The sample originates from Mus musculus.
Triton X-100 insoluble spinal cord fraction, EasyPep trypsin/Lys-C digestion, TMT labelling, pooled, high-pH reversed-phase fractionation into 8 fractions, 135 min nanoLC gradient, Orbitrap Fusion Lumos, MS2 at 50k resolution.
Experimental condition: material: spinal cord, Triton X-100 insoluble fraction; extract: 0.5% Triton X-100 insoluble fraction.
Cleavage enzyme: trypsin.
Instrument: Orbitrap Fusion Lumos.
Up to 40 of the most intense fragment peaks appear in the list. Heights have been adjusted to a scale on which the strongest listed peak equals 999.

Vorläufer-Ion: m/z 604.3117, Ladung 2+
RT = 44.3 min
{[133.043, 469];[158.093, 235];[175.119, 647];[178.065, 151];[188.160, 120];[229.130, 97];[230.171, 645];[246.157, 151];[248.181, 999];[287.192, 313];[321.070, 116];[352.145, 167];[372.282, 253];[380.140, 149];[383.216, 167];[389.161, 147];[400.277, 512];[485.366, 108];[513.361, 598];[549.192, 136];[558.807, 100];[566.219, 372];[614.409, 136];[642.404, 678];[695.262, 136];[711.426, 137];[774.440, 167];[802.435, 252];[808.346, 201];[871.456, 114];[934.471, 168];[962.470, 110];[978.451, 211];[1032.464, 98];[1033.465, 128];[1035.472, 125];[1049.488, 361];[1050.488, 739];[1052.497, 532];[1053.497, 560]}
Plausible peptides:
#1 (tmt)-GLLEC(cam)C(cam)AR - 0.99
Mods: a TMT 6/10/11-plex tag on the N-terminus, carbamidomethylation on C5 and carbamidomethylation on C6
Formula: C46[13C]4H87N14[15N]O15S2
Matched intensity: 58%
Cleavages seen: 7 of 7
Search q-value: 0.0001
From protein: Myelin proteolipid protein (Plp1, P60202)
Residues: 2-9
Precursor neutral mass: 1206.609 Da
Assigned peaks: 133.04 = immonium C(cam), 158.09 = y1-NH3+, 175.12 = y1+, 229.13 = y2-NH3+, 230.17 = whole tag, 246.16 = y2+, 287.19 = b1+, 321.07 = int(C(cam)C(cam)), 372.28 = a2+, 389.16 = y3-NH3+, 400.28 = b2+, 485.37 = a3+, 513.36 = b3+, 549.19 = y4-NH3+, 566.22 = y4+, 614.41 = a4+, 642.40 = b4+, 695.26 = y5+, 774.44 = a5+, 802.44 = b5+, 808.35 = y6+, 934.47 = a6+, 962.47 = b6+